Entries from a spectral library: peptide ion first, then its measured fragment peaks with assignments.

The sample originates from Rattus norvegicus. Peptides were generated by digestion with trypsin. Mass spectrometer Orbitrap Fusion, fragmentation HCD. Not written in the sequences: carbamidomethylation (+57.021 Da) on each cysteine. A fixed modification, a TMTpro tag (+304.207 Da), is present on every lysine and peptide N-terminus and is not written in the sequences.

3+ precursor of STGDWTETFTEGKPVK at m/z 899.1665
[120.081, 10] immonium F
[159.092, 16] immonium W
[173.150, 4]
[179.170, 6]
[230.171, 45]
[231.098, 5] internal TE
[232.177, 7]
[233.181, 18]
[305.215, 46] intact tag
[364.252, 6] a1+
[376.252, 6]
[388.289, 27]
[392.247, 25] b1+
[451.321, 57] y1+
[490.332, 12] internal GK
[493.295, 7] b2+
[550.317, 4] b3+
[550.390, 8] y2+
[568.888, 6] y5++
[619.375, 4] internal EGK
[645.355, 5]
[647.443, 100] y3+
[665.344, 67] b4+
[720.423, 6] internal TEGK
[805.403, 8]
[823.428, 9] a5+
[851.423, 19] b5+
[867.490, 4]
[934.462, 5] b6-H2O+
[952.472, 13] b6+
[968.538, 6]
[976.628, 4]
[981.648, 5]
[1025.530, 5]
[1063.509, 4] b7-H2O+
[1081.514, 17] b7+
[1136.766, 7] y5+
[1164.554, 6] b8-H2O+
[1182.562, 9] b8+
[1329.631, 5] b9+
Reliability: 99%

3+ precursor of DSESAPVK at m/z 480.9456
[159.077, 3] internal SA
[169.134, 33] internal PV-CO
[171.113, 4]
[181.061, 3]
[197.129, 7] internal PV
[212.104, 12]
[225.795, 18]
[225.802, 4]
[230.171, 17]
[233.181, 8]
[240.098, 29]
[296.194, 14]
[305.215, 16] intact tag
[322.241, 3]
[323.225, 3]
[324.225, 12] y3++
[325.188, 8]
[353.183, 4]
[374.693, 2]
[388.288, 2]
[420.242, 24] b1+
[450.317, 4]
[451.321, 100] y1+
[479.280, 3] a2+
[489.264, 7] b2-H2O+
[507.274, 20] b2+
[550.390, 35] y2+
[552.370, 14]
[591.380, 21]
[608.323, 12] a3+
[609.391, 32]
[636.317, 28] b3+
[647.442, 19] y3+
[695.354, 8] a4+
[705.339, 28] b4-H2O+
[723.349, 19] b4+
[766.392, 7] a5+
[794.386, 8] b5+
[801.376, 3]
[807.392, 2]
Reliability: 99%